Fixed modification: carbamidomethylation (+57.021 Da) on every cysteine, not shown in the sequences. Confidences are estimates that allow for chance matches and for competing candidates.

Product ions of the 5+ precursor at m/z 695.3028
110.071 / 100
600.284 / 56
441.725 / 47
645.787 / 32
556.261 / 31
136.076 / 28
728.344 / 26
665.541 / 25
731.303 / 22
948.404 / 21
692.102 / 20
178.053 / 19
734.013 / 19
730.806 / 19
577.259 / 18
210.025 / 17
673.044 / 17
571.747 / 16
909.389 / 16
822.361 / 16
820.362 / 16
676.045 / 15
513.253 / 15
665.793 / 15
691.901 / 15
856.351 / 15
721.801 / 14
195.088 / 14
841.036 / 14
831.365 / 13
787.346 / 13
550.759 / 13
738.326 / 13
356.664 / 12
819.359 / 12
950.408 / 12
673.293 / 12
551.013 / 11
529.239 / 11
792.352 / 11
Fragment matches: {"110.071": "imm(H)", "136.076": "imm(Y)", "195.088": "HG internal", "513.253": "y5", "571.747": "b11²⁺", "577.259": "y12²⁺", "600.284": "y6", "645.787": "y13²⁺", "673.293": "b7-NH3", "691.901": "p-NH3⁵⁺", "692.102": "p-NH3⁵⁺ iso1", "721.801": "b15-H2O²⁺", "728.344": "y7", "730.806": "b15²⁺", "731.303": "b15²⁺ iso1", "738.326": "y15²⁺", "787.346": "b16²⁺", "819.359": "b8", "909.389": "b19-NH3²⁺", "948.404": "b9", "950.408": "y19²⁺"}
Sequences that fit:
  SGQSSRSEQ[+0.9840]HGSSSGLSSSYGQHGSGSHQSSGHGR (prob. 0.65)
  SGQ[+0.9840]SSRSEQHGSSSGLSSSYGQHGSGSHQSSGHGR (prob. 0.20)
From protein: Hornerin (HRNR, Q86YZ3)

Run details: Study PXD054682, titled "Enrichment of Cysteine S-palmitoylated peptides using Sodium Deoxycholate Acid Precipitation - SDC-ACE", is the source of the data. The study's record names Acyrthosiphon pisum and Mus musculus. Conditions of this sample: material: tissue membrane protein fraction (pooled TMT mix of six tissues); tmt channels: kidney, heart, brain, liver, brown adipose tissue, white adipose tissue (2 replicates each), tissue mixture; extract: SDC-ACE enriched de-palmitoylated peptides; method: TMTpro labelling, high pH RP fractionation, Orbitrap Exploris 480, HCD; fraction: high pH fraction 01. enzyme=trypsin. Fragmentation mode: HCD.